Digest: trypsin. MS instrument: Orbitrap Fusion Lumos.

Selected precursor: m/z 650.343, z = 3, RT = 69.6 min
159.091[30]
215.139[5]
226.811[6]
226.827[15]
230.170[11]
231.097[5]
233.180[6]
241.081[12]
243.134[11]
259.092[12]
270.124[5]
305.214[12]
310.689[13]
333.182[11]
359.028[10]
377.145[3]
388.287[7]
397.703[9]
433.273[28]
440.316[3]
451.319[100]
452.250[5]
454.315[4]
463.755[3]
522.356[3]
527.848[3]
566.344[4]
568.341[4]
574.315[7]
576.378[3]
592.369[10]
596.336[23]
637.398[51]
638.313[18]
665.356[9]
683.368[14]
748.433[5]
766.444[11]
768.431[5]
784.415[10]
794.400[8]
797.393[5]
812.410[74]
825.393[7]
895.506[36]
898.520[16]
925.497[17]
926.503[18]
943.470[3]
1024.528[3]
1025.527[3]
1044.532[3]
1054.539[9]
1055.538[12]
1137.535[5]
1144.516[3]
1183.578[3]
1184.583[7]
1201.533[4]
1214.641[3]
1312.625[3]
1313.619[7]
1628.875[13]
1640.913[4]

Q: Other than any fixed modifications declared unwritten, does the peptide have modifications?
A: Yes. Mods: a TMTpro tag on the N-terminus and a TMTpro tag on K10.

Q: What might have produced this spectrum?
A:
1. (tmtpro)-QYSELEEEWK(tmtpro), 0.99

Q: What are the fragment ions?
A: imm W 159.091 | int(EL-CO) 215.139 | int(EE-CO) 231.097 | int(EE-H2O) 241.081 | int(EL) 243.134 | int(EE) 259.092 | tag ion 305.214 | y2-NH3++ 310.689 | b1+ 433.273 | y1+ 451.319 | a2+ 568.341 | b2+ 596.336 | y2+ 637.398 | b3-H2O+ 665.356 | b3+ 683.368 | y3-H2O+ 748.433 | y3+ 766.444 | a4+ 784.415 | b4-H2O+ 794.400 | b4+ 812.410 | b5+ 925.497 | b5+ M+1 926.503 | y5+ 1024.528 | y5+ M+1 1025.527 | b6+ 1054.539 | b6+ M+1 1055.538 | b7+ 1183.578 | b8+ 1312.625

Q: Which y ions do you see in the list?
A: y1, y2, y3 and y5.

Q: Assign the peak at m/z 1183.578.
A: Peak at m/z 1183.578, assigned b7+: the first 7 residues (QYSELEE), charge 1+.